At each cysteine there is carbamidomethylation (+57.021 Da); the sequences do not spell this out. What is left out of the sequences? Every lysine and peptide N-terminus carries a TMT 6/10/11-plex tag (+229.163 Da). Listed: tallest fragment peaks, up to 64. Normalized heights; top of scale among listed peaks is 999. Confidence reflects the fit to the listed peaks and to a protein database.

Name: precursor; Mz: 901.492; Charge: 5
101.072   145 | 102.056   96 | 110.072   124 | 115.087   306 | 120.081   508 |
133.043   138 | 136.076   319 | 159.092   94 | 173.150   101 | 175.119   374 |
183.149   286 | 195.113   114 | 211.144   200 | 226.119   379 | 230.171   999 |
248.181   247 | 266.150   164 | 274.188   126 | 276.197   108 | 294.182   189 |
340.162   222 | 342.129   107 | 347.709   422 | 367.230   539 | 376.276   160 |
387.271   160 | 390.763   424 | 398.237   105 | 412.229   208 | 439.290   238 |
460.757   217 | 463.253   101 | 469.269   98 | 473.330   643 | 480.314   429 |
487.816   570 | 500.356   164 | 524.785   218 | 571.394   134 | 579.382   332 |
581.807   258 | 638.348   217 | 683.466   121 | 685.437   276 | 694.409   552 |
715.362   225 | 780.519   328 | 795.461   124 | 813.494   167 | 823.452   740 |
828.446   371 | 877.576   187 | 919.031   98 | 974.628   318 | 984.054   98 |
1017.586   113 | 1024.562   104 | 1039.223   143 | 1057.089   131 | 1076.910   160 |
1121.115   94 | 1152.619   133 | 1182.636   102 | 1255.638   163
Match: HLVDEPQNLIKQNCDQFEKLGEYGFQNALIVR 99%
Monoisotopic mass: 4502.3989 Da
Matched intensity: 61%
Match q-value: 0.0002
Annotated peaks: 101.072: Q immonium, 102.056: E immonium, 110.072: H immonium, 120.081: F immonium, 133.043: C(cam) immonium, 136.076: Y immonium, 175.119: y1, 226.119: internal PQ, 230.171: whole tag, 274.188: y2, 340.162: internal PQN, 342.129: internal DEP, 347.709: b4^2, 367.230: b1, 387.271: y3, 412.229: b5^2, 460.757: b6^2, 480.314: b2, 500.356: y4, 524.785: b7^2, 571.394: y5, 579.382: b3, 581.807: b8^2, 638.348: b9^2, 685.437: y6, 694.409: b4, 795.461: a5, 813.494: y7, 823.452: b5, 919.031: y14^2, 1017.586: y9, 1039.223: y22^3, 1057.089: y16^2, 1076.910: y23^3, 1121.115: y17^2, 1152.619: y25^3
Probably co-isolated: WSPDLPVCAPITCPPPPIPK/3 at m/z 900.83, with 376.276: y1, 473.330: y2, 683.466: y4, 715.362: b4, 780.519: y5, 828.446: b5, 877.576: y6, 974.628: y7, 1024.562: b7, 1255.638: b9

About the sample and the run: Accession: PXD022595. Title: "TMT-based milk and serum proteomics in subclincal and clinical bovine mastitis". Source species: Bos taurus. Digestion enzyme: trypsin. The data come from Q Exactive.